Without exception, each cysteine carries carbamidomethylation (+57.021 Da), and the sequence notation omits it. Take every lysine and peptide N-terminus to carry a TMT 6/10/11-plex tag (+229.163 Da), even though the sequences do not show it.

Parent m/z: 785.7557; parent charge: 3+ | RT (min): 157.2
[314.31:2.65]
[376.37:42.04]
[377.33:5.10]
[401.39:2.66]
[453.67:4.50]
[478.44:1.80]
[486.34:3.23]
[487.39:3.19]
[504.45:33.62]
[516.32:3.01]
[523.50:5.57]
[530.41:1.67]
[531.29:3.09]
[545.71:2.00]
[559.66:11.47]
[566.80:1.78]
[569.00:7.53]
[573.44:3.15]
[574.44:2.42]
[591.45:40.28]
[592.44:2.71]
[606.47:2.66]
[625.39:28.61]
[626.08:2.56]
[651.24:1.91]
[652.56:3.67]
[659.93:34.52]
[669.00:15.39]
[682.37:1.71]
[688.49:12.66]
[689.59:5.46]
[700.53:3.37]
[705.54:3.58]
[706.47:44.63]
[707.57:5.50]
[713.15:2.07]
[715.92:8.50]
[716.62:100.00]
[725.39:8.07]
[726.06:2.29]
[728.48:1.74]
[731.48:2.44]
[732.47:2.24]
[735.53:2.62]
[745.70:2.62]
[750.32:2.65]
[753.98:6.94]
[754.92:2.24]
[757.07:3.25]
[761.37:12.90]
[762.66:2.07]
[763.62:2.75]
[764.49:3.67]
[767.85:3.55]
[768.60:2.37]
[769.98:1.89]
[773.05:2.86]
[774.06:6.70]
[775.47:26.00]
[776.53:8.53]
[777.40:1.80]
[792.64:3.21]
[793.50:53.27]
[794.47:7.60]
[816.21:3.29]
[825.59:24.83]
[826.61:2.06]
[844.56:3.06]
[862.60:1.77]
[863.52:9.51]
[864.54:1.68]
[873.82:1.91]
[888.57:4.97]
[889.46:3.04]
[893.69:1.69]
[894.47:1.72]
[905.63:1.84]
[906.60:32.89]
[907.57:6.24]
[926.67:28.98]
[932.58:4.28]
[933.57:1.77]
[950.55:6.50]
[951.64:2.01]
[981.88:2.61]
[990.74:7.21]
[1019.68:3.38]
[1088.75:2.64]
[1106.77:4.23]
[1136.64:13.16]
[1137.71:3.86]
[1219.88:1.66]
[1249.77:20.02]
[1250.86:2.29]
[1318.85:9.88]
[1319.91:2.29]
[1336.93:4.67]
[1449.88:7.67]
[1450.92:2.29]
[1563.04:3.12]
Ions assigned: 716.62 -> b10-H2O²⁺; 793.50 -> y5; 706.47 -> y4; 376.37 -> y1; 591.45 -> y3; 659.93 -> b9-H2O²⁺; 504.45 -> y2; 906.60 -> y6; 926.67 -> b14²⁺; 625.39 -> b8²⁺; 775.47 -> y5-H2O; 825.59 -> b12²⁺; 1249.77 -> b8; 669.00 -> b9²⁺; 1136.64 -> b7; 688.49 -> y4-H2O; 863.52 -> b5; 725.39 -> b10²⁺; 1449.88 -> b10; 794.47 -> y5 iso1; 950.55 -> b6; 907.57 -> y6 iso1; 707.57 -> y4 iso1; 689.59 -> y4-H2O iso1; 888.57 -> y6-H2O; 932.58 -> b6-H2O; 1106.77 -> y8; 1137.71 -> b7 iso1; 1019.68 -> y7; 573.44 -> y3-H2O; 1563.04 -> b11; 889.46 -> y6-H2O iso1; 592.44 -> y3 iso1; 606.47 -> b3; 735.53 -> b4; 1250.86 -> b8 iso1; 1450.92 -> b10 iso1; 951.64 -> b6 iso1; 864.54 -> b5 iso1; 1219.88 -> y9
Suggested sequence: FTQEQSWLSLISDSQK 99%
Modified residues: only the fixed ones; Formula: C100[13C]8H169N23[15N]2O33; Calculated monoisotopic mass: 2354.2524 Da; Bond coverage: 13 of 15; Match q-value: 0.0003; Protein's organism: Mus musculus; Measured neutral mass: 2354.245 Da; Order not fixed by the main ion series: F1-Q3

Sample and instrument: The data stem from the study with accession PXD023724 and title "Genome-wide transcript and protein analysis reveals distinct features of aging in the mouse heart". Taxon: Mus musculus. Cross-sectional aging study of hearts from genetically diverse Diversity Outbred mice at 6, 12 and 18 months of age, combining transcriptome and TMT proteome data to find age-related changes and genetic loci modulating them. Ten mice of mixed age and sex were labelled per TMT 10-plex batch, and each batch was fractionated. Conditions of this sample: strain: Diversity Outbred; material: heart; mixed in run: 10 mice of ages 6, 12 and 18 months, both sexes. Proteolysis: trypsin. Measured on Orbitrap Fusion (CID). MS2 resolution: low (0.5 m/z tolerance).